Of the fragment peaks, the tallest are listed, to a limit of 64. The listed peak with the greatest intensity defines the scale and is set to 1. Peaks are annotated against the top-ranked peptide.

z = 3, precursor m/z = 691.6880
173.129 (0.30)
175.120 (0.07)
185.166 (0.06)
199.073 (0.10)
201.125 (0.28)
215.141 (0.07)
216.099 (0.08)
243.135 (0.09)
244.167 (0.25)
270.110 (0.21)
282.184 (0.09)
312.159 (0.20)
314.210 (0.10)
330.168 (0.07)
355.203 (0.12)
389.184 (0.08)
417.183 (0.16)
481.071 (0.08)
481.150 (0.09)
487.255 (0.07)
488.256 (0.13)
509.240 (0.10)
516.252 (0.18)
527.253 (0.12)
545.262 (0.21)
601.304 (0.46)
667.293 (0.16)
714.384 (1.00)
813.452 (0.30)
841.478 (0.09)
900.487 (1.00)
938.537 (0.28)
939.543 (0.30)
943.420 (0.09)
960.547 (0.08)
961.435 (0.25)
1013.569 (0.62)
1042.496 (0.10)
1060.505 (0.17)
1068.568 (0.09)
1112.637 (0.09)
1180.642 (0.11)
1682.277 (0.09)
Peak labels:
  244.167 y2+ +PK
  487.255 y4+ +DQ
  601.304 y5+ +N
  714.384 y6+ +L
  813.452 y7+ +V
  900.487 y8+ +S
  1013.569 y9+ +L
  1112.637 y10+ +V
  330.168 b3+ +ESL
  545.262 b5+ +SQ
  961.435 b9+
  1060.505 b10+ +V
  355.203 y3-NH3+
  199.073 b2-H2O+
  312.159 b3-H2O+
  527.253 b5-H2O+
  943.420 b9-H2O+
  1042.496 b10-H2O+
  173.129 internal-SL-CO
  201.125 internal-SL
  216.099 internal-SQ
  270.110 internal-PGD
  417.183 internal-PGDF
  516.252 internal-PGDFV
Hits:
- ESLSQPGDFVLSVLNDQPK (very strong)
Calculated monoisotopic mass: 2072.0426 Da
Precursor error: -0.2 ppm
Bond coverage: 10 of 18
From protein: Tyrosine-protein phosphatase non-receptor type 6 (Ptpn6, P29351)
Protein positions: 137-155
Precursor neutral mass: 2072.042 Da
Stretches of unproven order: E1-L3, S4-Q5, P6-F9, D16-Q17, P18-K19

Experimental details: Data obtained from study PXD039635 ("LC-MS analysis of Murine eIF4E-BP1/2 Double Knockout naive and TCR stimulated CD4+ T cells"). The material is from Mus musculus. The sample: material: CD4+ T cells. Proteins were proteolysed with trypsin. Acquisition was done on Orbitrap Fusion.